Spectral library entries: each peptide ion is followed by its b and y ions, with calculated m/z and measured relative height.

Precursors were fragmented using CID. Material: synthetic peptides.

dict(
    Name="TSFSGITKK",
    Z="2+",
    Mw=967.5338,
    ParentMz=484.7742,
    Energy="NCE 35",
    masses=[147.113, 189.087, 273.684, 275.208, 336.155, 376.255, 390.734, 411.721, 423.187, 434.250, 489.340, 546.361, 593.293, 633.393, 694.341, 780.461, 822.436, 867.493],
    heights=[6, 20, 2, 5, 3, 14, 100, 4, 8, 47, 2, 39, 4, 66, 3, 77, 12, 6],
    ion=["y1", "b2", "y5²⁺", "y2", "b3", "y3", "y7²⁺", "b8²⁺", "b4", "y8²⁺", "y4", "y5", "b6", "y6", "b7", "y7", "b8", "y8"]
)

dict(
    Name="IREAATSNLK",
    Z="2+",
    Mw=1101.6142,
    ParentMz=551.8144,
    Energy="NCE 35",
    masses=[260.197, 270.192, 321.682, 365.198, 374.240, 399.235, 422.220, 461.272, 470.272, 478.762, 495.272, 541.309, 562.320, 633.357, 642.357, 704.394, 729.389, 833.436, 843.432, 956.516],
    heights=[15, 13, 5, 4, 13, 8, 8, 15, 11, 25, 16, 22, 7, 8, 23, 10, 21, 24, 100, 89],
    ion=["y2", "b2", "b6²⁺", "b7²⁺", "y3", "b3", "b8²⁺", "y4", "b4", "b9²⁺", "y9²⁺", "b5", "y5", "y6", "b6", "y7", "b7", "y8", "b8", "b9"]
)

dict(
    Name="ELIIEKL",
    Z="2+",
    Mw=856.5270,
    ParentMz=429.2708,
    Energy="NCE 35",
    masses=[132.102, 243.134, 260.197, 308.207, 356.218, 363.723, 364.749, 389.239, 469.302, 502.324, 598.345, 615.408, 726.440],
    heights=[4, 59, 8, 3, 15, 6, 2, 18, 5, 27, 7, 100, 16],
    ion=["y1", "b2", "y2", "y5²⁺", "b3", "b6²⁺", "y6²⁺", "y3", "b4", "y4", "b5", "y5", "b6"]
)

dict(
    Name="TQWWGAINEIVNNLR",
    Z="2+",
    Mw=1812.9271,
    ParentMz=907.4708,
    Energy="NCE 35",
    masses=[288.203, 402.246, 416.193, 429.246, 486.267, 516.289, 602.272, 606.838, 615.357, 659.294, 699.878, 728.441, 730.331, 792.918, 843.415, 857.484, 957.458, 971.527, 1084.611, 1086.500, 1155.648, 1199.584, 1212.670, 1298.653, 1398.749, 1412.696, 1584.828],
    heights=[5, 10, 20, 1, 1, 57, 13, 1, 57, 5, 1, 29, 17, 100, 25, 18, 4, 65, 28, 24, 15, 11, 49, 11, 17, 2, 3],
    ion=["y2", "y3", "b3", "y7²⁺", "y8²⁺", "y4", "b4", "y11²⁺", "y5", "b5", "y12²⁺", "y6", "b6", "y13²⁺", "b7", "y7", "b8", "y8", "y9", "b9", "y10", "b10", "y11", "b11", "y12", "b12", "y13"]
)

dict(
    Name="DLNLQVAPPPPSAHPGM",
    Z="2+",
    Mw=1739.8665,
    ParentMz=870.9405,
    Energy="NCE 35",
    masses=[343.161, 397.187, 441.191, 456.245, 512.229, 579.292, 584.304, 643.322, 683.372, 696.313, 699.864, 719.378, 754.409, 756.885, 767.904, 793.366, 796.415, 813.427, 851.462, 890.419, 948.515, 987.472, 1058.509, 1142.620, 1157.577, 1229.652, 1285.636, 1300.690],
    heights=[2, 6, 2, 3, 2, 1, 2, 3, 15, 2, 4, 5, 38, 4, 1, 3, 14, 15, 14, 5, 1, 100, 29, 1, 7, 2, 2, 2],
    ion=["b3", "y8²⁺", "y4", "b4", "y5", "y12²⁺", "b5", "y13²⁺", "b6", "y7", "y14²⁺", "b14²⁺", "b7", "y15²⁺", "b15²⁺", "y8", "b16²⁺", "y16²⁺", "b8", "y9", "b9", "y10", "y11", "b11", "y12", "b12", "y13", "b13"]
)

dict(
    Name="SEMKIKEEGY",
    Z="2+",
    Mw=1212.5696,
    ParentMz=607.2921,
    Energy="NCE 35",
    masses=[182.081, 217.082, 239.103, 348.122, 368.145, 433.735, 476.217, 488.244, 497.188, 499.255, 516.755, 563.776, 589.301, 625.283, 717.396, 738.367, 846.439, 866.462, 975.482, 997.502, 1032.503],
    heights=[3, 13, 9, 5, 1, 7, 8, 11, 3, 100, 11, 3, 25, 35, 6, 50, 6, 26, 8, 20, 3],
    ion=["y1", "b2", "y2", "b3", "y3", "y7²⁺", "b4", "b8²⁺", "y4", "y8²⁺", "b9²⁺", "y9²⁺", "b5", "y5", "b6", "y6", "b7", "y7", "b8", "y8", "b9"]
)

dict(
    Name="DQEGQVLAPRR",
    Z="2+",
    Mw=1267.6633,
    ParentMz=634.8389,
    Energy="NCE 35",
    masses=[373.135, 428.273, 448.775, 499.310, 513.296, 547.783, 558.215, 577.325, 612.394, 711.462, 770.368, 841.405, 1094.559],
    heights=[1, 3, 24, 3, 4, 1, 2, 100, 10, 2, 1, 1, 3],
    ion=["b3", "y3", "y8²⁺", "y4", "y9²⁺", "b10²⁺", "b5", "y10²⁺", "y5", "y6", "b7", "b8", "b10"]
)

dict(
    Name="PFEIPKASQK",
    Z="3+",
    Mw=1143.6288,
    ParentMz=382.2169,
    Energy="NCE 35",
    masses=[147.113, 217.124, 245.128, 275.171, 281.171, 329.698, 356.705, 362.203, 374.171, 386.240, 392.224, 433.241, 435.740, 450.761, 487.255, 499.769, 524.295, 561.336, 584.308, 658.388, 712.403, 771.472],
    heights=[10, 38, 22, 1, 2, 32, 8, 14, 34, 5, 3, 48, 4, 47, 34, 17, 100, 8, 14, 28, 1, 5],
    ion=["y1", "y4²⁺", "b2", "y2", "y5²⁺", "y6²⁺", "b6²⁺", "y3", "b3", "y7²⁺", "b7²⁺", "y4", "b8²⁺", "y8²⁺", "b4", "b9²⁺", "y9²⁺", "y5", "b5", "y6", "b6", "y7"]
)

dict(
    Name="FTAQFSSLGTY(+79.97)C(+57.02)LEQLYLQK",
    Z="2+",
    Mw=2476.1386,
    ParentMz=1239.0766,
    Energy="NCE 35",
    masses=[388.255, 448.219, 551.319, 595.287, 664.403, 682.320, 719.328, 769.352, 792.461, 854.904, 882.436, 898.420, 921.504, 939.457, 1015.471, 1034.588, 1040.505, 1079.500, 1115.019, 1165.542, 1194.619, 1283.534, 1437.648, 1443.565, 1538.696, 1556.649, 1595.718, 1685.692, 1708.802, 1795.834, 1813.750, 1882.866, 1926.834],
    heights=[9, 4, 20, 5, 15, 6, 2, 5, 15, 1, 16, 2, 20, 2, 3, 11, 4, 8, 8, 2, 27, 3, 24, 2, 21, 5, 100, 7, 20, 20, 6, 22, 10],
    ion=["y3", "b4", "y4", "b5", "y5", "b6", "y10²⁺", "b7", "y6", "y13²⁺", "b8", "y14²⁺", "y7", "b9", "y16²⁺", "y8", "b10", "y17²⁺", "y18²⁺", "y19²⁺", "y9", "b11", "y10", "b12", "y11", "b13", "y12", "b14", "y13", "y14", "b15", "y15", "b16"]
)

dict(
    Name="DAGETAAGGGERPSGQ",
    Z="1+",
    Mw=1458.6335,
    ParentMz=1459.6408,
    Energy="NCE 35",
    masses=[544.284, 730.300, 787.322, 844.391, 915.428, 986.465, 1072.465, 1087.513, 1216.555, 1256.550, 1273.577, 1313.572, 1344.614],
    heights=[5, 1, 2, 2, 2, 3, 10, 19, 4, 2, 7, 9, 100],
    ion=["y5", "b9", "b10", "y9", "y10", "y11", "b12", "y12", "y13", "b14", "y14", "b15", "y15"]
)

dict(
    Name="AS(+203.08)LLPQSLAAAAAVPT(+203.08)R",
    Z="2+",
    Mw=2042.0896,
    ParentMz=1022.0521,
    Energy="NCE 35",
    masses=[576.299, 588.324, 615.838, 675.367, 685.377, 728.394, 746.404, 817.441, 888.479, 959.516, 1030.553, 1230.669, 1455.780, 1467.805, 1568.864],
    heights=[100, 1, 1, 17, 4, 1, 10, 9, 5, 4, 4, 1, 14, 3, 1],
    ion=["y3", "b4", "y11²⁺", "y4", "b5", "y13²⁺", "y5", "y6", "y7", "y8", "y9", "y11", "y13", "b14", "y14"]
)

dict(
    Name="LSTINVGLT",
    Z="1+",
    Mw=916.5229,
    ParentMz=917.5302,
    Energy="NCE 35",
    masses=[302.171, 415.255, 503.282, 529.298, 616.366, 628.366, 685.388, 717.414, 798.472, 804.446],
    heights=[1, 2, 19, 10, 6, 44, 21, 8, 100, 2],
    ion=["b3", "b4", "y5", "b5", "y6", "b6", "b7", "y7", "b8", "y8"]
)

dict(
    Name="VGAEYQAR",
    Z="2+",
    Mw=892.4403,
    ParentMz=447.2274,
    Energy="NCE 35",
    masses=[157.097, 175.119, 228.134, 246.156, 269.143, 333.664, 357.177, 369.182, 374.215, 397.693, 520.240, 537.278, 648.299, 666.321, 719.336, 737.358, 794.379],
    heights=[17, 5, 17, 16, 1, 1, 28, 30, 33, 9, 11, 100, 8, 44, 4, 41, 49],
    ion=["b2", "y1", "b3", "y2", "y4²⁺", "y5²⁺", "b4", "y6²⁺", "y3", "y7²⁺", "b5", "y4", "b6", "y5", "b7", "y6", "y7"]
)